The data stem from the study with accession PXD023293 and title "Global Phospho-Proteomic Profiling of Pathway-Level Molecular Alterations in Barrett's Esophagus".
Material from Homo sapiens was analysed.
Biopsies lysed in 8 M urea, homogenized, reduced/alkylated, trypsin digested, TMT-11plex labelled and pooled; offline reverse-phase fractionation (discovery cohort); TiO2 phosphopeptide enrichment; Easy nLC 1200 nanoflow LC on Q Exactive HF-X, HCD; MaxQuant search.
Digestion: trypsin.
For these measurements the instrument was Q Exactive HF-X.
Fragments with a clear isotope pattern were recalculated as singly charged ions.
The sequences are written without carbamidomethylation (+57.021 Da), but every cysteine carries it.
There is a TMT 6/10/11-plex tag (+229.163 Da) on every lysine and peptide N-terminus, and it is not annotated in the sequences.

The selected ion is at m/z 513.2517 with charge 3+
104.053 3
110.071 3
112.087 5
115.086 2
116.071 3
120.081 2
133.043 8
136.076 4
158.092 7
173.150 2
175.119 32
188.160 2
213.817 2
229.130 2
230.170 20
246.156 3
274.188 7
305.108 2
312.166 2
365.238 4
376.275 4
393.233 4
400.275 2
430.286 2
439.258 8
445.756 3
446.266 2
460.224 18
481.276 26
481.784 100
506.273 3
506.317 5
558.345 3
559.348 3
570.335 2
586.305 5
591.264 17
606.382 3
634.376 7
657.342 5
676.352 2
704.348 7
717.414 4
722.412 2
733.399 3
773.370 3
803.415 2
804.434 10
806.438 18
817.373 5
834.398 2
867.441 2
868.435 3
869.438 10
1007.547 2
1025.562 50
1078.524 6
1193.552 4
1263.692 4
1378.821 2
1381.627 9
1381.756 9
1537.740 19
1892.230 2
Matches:
1. DDMLCAGNTRR	almost certain, 99%
Explained intensity: 32%
Backbone bonds with an ion: 5 of 10
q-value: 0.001
Precursor neutral mass: 1536.733 Da
Order not fixed by the main ion series: C5-R10
Matched peaks: 175.12 (y1), 230.17 (cleaved tag), 1537.74 (precursor), 460.22 (b2), 591.26 (b3), 133.04 (immonium C(cam)), 704.35 (b4), 158.09 (y1-NH3), 1078.52 (y9), 112.09 (immonium R-NH3), 586.31 (y5-NH3), 817.37 (y7-NH3), 657.34 (y6-NH3), 1193.55 (y10), 104.05 (immonium M), 834.40 (y7), 676.35 (a4)